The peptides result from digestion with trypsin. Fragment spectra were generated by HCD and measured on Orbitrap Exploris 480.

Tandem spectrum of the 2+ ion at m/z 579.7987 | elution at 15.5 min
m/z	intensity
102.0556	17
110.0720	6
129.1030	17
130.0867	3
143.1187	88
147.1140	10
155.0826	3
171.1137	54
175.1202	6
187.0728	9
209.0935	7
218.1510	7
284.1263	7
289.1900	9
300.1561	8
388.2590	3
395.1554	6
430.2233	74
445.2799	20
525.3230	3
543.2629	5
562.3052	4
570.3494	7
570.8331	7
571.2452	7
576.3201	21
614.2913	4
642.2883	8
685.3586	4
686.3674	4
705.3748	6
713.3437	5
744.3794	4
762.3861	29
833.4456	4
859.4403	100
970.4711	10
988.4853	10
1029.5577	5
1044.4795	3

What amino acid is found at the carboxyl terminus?
That is lysine (K).

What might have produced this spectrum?
GIEPGEMGVAAK (99%)

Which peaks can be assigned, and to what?
147.1140 [y1+], 218.1510 [y2+], 289.1900 [y3+], 388.2590 [y4+], 445.2799 [y5+], 576.3201 [y6+], 762.3861 [y8+], 859.4403 [y9+], 430.2233 [y9++], 988.4853 [y10+], 171.1137 [b2+], 300.1561 [b3+], 129.1030 [y1-H2O+], 130.0867 [y1-NH3+], 744.3794 [y8-H2O+], 970.4711 [y10-H2O+], 143.1187 [a2+], 155.0826 [internal PG], 187.0728 [internal GE], 284.1263 [internal EPG], 102.0556 [imm. E]

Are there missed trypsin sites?
No, none.